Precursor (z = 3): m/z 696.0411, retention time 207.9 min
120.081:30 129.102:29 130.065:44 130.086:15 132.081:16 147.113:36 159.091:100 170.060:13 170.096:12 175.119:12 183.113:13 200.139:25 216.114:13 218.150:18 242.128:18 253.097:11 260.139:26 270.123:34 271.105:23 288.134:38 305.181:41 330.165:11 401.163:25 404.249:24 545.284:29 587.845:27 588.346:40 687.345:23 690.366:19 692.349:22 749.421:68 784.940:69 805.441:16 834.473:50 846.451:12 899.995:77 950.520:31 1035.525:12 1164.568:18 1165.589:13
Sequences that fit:
1. WTMVAPLREGVSNAAVVSAK	high, 99%
Modifications: none | Species: Homo sapiens | Observed mass: 2085.101 Da | Residues the ladder does not order: P6-V16
Peaks accounted for: 159.091 immonium W | 899.995 y18^2+ | 784.940 y16^2+ | 749.421 y15^2+ | 834.473 y17^2+ | 305.181 y3 | 288.134 b2 | 147.113 y1 | 270.123 b2-H2O | 950.520 y19^2+ | 129.102 y1-H2O | 260.139 a2 | 401.163 b3-H2O | 200.139 y2-H2O | 404.249 y4 | 690.366 precursor-NH3^3+ | 218.150 y2 | 130.086 y1-NH3

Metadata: Species sampled: Homo sapiens. The proteins were cleaved with trypsin. Tandem mass spectra were obtained by HCD.